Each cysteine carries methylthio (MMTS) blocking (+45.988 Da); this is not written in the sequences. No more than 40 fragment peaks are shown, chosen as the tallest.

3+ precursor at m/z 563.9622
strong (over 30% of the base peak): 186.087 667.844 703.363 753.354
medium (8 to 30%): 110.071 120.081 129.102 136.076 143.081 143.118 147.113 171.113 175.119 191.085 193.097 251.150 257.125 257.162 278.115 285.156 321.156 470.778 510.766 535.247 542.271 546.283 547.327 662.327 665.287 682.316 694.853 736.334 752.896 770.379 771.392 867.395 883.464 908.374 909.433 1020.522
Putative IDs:
1. GGAVAGSVAHILDSNHGK [99%]
Mods: none
Mass error: +3.2 ppm
Share of listed intensity explained: 61%
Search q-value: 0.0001
Source protein: SKI3 subunit of superkiller complex (Skic3, D3ZL50)
Observed mass: 1688.865 Da
Peak annotations: {"y1 +K": 147.113, "y5": 542.271, "y7 +LD": 770.379, "y8 +I": 883.464, "y9 +H": 1020.522, "y9++": 510.766, "y10++ +A": 546.283, "y13++ +GSV": 667.844, "y14++ +A": 703.363, "y15++ +V": 752.896, "b3 +GGA": 186.087, "b4 +V": 285.156, "y1-H2O": 129.102, "y7-NH3": 753.354, "y14-NH3++": 694.853, "a4": 257.162, "AV-CO internal": 143.118, "AV internal": 171.113, "HI internal": 251.150, "immonium H": 110.071}

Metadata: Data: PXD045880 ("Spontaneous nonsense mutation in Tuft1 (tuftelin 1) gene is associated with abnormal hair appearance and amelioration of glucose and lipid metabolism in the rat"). The sample comes from Rattus norvegicus. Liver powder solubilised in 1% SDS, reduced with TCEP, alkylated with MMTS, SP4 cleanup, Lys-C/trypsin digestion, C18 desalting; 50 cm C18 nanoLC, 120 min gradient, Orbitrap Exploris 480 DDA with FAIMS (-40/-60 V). Experimental condition: strain: BXH6 recombinant inbred; material: liver; genotype: wild type. Proteolysis was carried out with trypsin. For these measurements the instrument was Orbitrap Exploris 480 and fragmentation was done by HCD.